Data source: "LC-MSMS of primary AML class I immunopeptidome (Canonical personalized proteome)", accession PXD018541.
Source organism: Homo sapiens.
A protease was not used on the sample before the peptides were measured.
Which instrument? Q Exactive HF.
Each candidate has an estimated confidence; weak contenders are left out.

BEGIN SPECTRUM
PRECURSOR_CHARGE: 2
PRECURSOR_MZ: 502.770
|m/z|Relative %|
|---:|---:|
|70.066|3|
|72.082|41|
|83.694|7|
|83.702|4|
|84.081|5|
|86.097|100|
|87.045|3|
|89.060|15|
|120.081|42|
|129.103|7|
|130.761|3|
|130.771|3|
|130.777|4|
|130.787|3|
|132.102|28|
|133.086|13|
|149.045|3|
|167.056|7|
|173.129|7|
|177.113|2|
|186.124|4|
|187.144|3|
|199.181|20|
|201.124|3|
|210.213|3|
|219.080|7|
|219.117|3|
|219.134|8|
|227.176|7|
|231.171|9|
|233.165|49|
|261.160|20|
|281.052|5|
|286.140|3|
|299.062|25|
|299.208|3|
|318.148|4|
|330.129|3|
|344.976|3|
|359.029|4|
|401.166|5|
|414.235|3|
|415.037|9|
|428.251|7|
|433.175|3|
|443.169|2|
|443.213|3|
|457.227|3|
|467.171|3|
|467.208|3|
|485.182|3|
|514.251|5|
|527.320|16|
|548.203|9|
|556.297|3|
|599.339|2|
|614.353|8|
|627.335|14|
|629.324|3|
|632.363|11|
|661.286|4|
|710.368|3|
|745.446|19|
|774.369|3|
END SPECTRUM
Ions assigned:
imm(L/I): 86.10
imm(V): 72.08
y1: 132.10
a2: 199.18
b6: 627.34
y2: 231.17
b2: 227.18
int DDVA: 401.17
int VAM[Oxidation]: 318.15
int DDV: 330.13
int DVA: 286.14
b4: 457.23
b5: 556.30
b7: 774.37
int DVAM[Oxidation]: 433.18
int LDDV: 443.21
b7-CH4SO: 710.37
a6: 599.34
First choice: ILDDVAM[Oxidation]VL
Chance of being right: 0.99
Chemical formula: C44H77N9O15S; Calculated monoisotopic mass: 1003.5260 Da; Share of listed intensity explained: 40%; Cleavages seen: 6 of 8; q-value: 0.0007; Protein's organism: Homo sapiens; Neutral mass: 1003.525 Da